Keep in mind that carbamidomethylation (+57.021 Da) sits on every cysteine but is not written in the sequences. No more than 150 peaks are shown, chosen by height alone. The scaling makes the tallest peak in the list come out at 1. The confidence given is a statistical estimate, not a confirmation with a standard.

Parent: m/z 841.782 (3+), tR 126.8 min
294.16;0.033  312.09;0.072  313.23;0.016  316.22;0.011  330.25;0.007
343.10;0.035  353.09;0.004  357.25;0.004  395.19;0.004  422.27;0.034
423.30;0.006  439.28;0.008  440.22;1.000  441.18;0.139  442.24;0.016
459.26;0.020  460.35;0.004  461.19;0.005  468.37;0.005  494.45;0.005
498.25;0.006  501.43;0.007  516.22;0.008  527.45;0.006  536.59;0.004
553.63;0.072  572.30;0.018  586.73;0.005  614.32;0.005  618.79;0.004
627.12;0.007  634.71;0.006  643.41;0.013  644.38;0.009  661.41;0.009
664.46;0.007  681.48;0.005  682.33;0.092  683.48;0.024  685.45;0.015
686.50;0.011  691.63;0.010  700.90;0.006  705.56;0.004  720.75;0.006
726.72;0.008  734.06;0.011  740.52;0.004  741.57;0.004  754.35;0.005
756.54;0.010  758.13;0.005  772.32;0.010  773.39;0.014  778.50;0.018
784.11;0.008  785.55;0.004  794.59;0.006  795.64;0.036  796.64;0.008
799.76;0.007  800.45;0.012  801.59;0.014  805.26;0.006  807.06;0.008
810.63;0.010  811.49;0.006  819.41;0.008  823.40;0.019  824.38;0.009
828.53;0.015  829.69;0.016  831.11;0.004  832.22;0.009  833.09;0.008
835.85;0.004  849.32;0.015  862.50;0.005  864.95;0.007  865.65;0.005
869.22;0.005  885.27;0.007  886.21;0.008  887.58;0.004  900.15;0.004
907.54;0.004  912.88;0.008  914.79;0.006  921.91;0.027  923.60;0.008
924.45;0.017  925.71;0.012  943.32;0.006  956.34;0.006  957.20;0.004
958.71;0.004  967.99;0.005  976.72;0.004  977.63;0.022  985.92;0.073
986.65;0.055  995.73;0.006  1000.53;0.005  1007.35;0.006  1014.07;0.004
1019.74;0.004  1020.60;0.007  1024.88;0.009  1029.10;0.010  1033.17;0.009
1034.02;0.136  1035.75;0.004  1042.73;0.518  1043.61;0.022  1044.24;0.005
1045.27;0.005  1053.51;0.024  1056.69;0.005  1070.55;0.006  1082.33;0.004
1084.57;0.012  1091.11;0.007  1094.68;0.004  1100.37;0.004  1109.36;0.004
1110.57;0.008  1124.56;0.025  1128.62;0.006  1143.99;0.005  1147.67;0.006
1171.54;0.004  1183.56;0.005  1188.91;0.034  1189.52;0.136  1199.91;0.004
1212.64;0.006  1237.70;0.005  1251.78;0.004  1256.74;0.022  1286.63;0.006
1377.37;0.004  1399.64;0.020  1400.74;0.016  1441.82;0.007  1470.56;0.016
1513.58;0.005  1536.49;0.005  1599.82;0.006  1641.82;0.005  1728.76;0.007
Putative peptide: SLDEAQAIKNTDIAEELELPPVK (confidence 99%)
Modified residues: none
Bonds covered: 7 of 22
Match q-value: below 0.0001
Precursor neutral mass: 2522.324 Da
Order not shown by the fragments: S1-I13, E15-L17, P21-V22
Assignments:
- y3, 343.10
- y4, 440.22
- y6, 682.33
- y9, 1053.51
- y10, 1124.56
- b17²⁺, 921.91
- b18²⁺, 985.92
- b19²⁺, 1042.73
- b22²⁺, 1189.52
- y4-H2O, 422.27
- y4-H2O 13C, 423.30
- y4 13C, 441.18
- y6 13C, 683.48

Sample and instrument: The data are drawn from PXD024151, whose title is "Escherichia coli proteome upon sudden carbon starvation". The sample was sourced from Escherichia coli. Sample conditions: material: cells. The digest was prepared with trypsin. The instrument in this experiment was LTQ Orbitrap Elite; ions were fragmented by CID. Fragment masses are of low resolution, good to about 0.5 m/z.